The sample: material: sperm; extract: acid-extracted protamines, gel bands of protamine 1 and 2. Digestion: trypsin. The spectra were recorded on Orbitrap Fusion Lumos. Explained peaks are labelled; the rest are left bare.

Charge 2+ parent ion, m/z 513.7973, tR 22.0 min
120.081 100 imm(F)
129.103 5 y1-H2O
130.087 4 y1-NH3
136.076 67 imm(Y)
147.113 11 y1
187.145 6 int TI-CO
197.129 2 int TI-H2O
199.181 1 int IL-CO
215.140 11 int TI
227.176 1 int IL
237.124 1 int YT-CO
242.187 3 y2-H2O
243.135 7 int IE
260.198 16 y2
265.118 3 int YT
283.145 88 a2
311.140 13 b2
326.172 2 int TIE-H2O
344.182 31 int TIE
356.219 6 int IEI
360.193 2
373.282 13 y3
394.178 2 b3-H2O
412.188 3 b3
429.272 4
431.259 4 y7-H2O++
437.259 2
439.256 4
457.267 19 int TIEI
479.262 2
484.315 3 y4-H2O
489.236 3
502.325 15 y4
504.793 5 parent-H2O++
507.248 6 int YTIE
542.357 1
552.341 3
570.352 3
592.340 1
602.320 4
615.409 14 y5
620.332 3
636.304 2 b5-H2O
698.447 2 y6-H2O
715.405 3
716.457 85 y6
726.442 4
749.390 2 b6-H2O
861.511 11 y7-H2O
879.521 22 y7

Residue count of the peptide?
Residue count: 8.

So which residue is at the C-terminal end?
K (lysine).

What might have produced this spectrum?
FYTIEILK - secure, 99%

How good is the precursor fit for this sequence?
A theoretical m/z of 513.7971 puts the error at +0.3 ppm.

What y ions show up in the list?
y1, y2, y3, y4, y5, y6 and y7.